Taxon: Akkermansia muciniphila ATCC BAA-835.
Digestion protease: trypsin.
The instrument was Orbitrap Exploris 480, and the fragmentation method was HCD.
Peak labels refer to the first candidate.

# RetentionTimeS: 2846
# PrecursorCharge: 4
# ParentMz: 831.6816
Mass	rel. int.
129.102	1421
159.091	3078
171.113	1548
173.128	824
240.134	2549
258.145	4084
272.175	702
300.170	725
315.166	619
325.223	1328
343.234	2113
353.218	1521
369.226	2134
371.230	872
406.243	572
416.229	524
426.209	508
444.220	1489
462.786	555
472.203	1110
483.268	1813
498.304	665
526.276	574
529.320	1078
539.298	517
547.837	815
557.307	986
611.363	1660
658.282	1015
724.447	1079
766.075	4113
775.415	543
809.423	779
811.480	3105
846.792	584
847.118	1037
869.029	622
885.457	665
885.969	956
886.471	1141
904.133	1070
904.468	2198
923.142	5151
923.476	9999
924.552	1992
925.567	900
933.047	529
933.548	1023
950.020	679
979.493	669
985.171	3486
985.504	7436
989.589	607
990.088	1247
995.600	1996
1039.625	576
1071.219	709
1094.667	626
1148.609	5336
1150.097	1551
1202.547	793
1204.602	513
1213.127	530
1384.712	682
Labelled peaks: 272.175 = y2+ +PR, 369.226 = y3+ +P, 483.268 = y4+ +N, 611.363 = y5+ +K, 724.447 = y6+ +L, 811.480 = y7+ +S, 406.243 = y7++, 462.786 = y8++ +L, 995.600 = y9+ +A, 498.304 = y9++, 1094.667 = y10+ +V, 547.837 = y10++, 885.969 = y16++, 950.020 = y17++ +K, 1148.609 = y21++, 766.075 = y21+++, 1213.127 = y22++ +E, 846.792 = y23+++ +L, 904.133 = y25+++ +GD, 923.142 = y26+++ +G, 985.171 = y27+++ +W, 171.113 = b2+ +IG, 258.145 = b3+ +S, 371.230 = b4+ +L, 557.307 = b5+ +W, 240.134 = b3-H2O+, 353.218 = b4-H2O+, 539.298 = b5-H2O+, 343.234 = a4+, 300.170 = int LW, 526.276 = int PGGWK, 159.091 = immonium W, 886.471 = y16++ 13C, 904.468 = y25+++ 13C, 923.476 = y26+++ 13C, 985.504 = y27+++ 13C
Call: IGSLWGGDLEPGGWKFLDDADVALSLKNPPR - very strong, 99%
Formula: C152H231N39O45
Precursor error: -0.4 ppm
Explained intensity: 75%
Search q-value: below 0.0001
Residues whose order the peaks leave open: I1-G2, G7-D8, P11-W14, F16-D21, P30-R31